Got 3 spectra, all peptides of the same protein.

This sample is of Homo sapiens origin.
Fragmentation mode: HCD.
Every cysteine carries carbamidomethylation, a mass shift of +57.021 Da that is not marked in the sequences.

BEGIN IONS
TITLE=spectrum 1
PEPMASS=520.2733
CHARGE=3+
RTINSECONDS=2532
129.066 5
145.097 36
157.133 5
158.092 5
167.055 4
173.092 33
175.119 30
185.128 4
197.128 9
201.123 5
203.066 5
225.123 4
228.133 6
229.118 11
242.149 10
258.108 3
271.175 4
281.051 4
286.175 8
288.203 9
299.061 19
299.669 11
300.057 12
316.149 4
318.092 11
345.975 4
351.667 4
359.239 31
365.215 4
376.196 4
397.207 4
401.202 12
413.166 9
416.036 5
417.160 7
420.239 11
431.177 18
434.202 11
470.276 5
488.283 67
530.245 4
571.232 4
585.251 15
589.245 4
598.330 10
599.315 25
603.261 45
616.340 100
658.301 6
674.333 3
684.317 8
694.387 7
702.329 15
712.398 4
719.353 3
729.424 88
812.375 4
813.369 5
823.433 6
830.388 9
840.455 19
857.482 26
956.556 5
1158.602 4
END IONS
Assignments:
mz,ion
175.12,y1
288.20,y2
359.24,y3
488.28,y4
616.34,y5
729.42,y6
365.22,y6++
857.48,y7
956.56,y8
1158.60,y10
173.09,b2
286.18,b3
401.20,b4
603.26,b6
702.33,b7
830.39,b8
158.09,y1-NH3
271.18,y2-NH3
470.28,y4-H2O
598.33,y5-H2O
599.32,y5-NH3
299.67,y5-H2O++
712.40,y6-NH3
840.46,y7-NH3
420.24,y7-H2O++
585.25,b6-H2O
684.32,b7-H2O
812.38,b8-H2O
145.10,a2
674.33,a7
157.13,internal-AL-CO
185.13,internal-AL
201.12,internal-LD-CO
203.07,internal-DS
228.13,internal-VQ
229.12,internal-LD
242.15,internal-QL
258.11,internal-QE
316.15,internal-LDS
318.09,internal-DSD
417.16,internal-DSDV
431.18,internal-LDSD
Match: TALDSDVQLQEAIR
Estimated probability: 99%

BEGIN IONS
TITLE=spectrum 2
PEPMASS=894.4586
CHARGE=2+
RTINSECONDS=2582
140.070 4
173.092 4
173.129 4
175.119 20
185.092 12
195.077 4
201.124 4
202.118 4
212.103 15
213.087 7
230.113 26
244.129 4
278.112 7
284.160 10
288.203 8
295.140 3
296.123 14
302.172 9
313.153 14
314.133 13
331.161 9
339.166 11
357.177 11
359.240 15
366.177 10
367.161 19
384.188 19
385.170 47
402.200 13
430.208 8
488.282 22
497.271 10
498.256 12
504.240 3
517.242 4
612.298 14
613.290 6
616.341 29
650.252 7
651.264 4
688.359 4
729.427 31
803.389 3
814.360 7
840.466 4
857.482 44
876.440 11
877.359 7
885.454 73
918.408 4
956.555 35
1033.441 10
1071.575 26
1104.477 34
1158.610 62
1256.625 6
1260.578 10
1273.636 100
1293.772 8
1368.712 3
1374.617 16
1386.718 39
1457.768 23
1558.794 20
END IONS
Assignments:
mz,ion
175.12,y1
288.20,y2
359.24,y3
488.28,y4
616.34,y5
729.43,y6
857.48,y7
956.56,y8
1071.58,y9
1158.61,y10
1273.64,y11
1386.72,y12
1457.77,y13
1558.79,y14
230.11,b2
331.16,b3
402.20,b4
1368.71,y12-H2O
212.10,b2-H2O
213.09,b2-NH3
313.15,b3-H2O
314.13,b3-NH3
384.19,b4-H2O
385.17,b4-NH3
497.27,b5-H2O
498.26,b5-NH3
612.30,b6-H2O
814.36,b8-H2O
202.12,a2
885.45,prec-H2O++
173.09,internal-TA
Match: QTTALDSDVQLQEAIR
Estimated probability: 99%

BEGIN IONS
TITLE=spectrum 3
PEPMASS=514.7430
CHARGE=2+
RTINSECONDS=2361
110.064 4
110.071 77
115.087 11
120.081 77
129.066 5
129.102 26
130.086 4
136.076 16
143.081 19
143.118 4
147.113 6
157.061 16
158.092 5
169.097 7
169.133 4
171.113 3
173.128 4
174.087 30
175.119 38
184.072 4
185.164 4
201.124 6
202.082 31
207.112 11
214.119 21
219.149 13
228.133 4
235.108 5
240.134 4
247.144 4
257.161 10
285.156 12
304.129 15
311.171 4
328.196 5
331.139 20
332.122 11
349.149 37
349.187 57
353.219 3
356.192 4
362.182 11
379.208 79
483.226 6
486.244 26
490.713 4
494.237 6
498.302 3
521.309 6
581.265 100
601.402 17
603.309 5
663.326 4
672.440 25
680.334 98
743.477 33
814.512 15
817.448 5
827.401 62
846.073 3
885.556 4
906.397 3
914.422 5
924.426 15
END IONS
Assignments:
mz,ion
175.12,y1
379.21,y3
494.24,y4
581.27,y5
680.33,y6
827.40,y7
202.08,b2
349.15,b3
158.09,y1-NH3
362.18,y3-NH3
184.07,b2-H2O
331.14,b3-H2O
332.12,b3-NH3
174.09,a2
207.11,internal-SF-CO
219.15,internal-FV-CO
235.11,internal-SF
247.14,internal-FV
120.08,F immonium
Match: NSFVSDFGR
Estimated probability: 99%

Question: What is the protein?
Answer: Melanocortin-2 receptor accessory protein 2 (MRAP2, Q96G30).

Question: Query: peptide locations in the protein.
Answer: NSFVSDFGR (88-96), QTTALDSDVQLQEAIR (134-149), TALDSDVQLQEAIR (136-149).

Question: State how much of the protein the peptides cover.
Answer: 25 of its 205 residues (12%).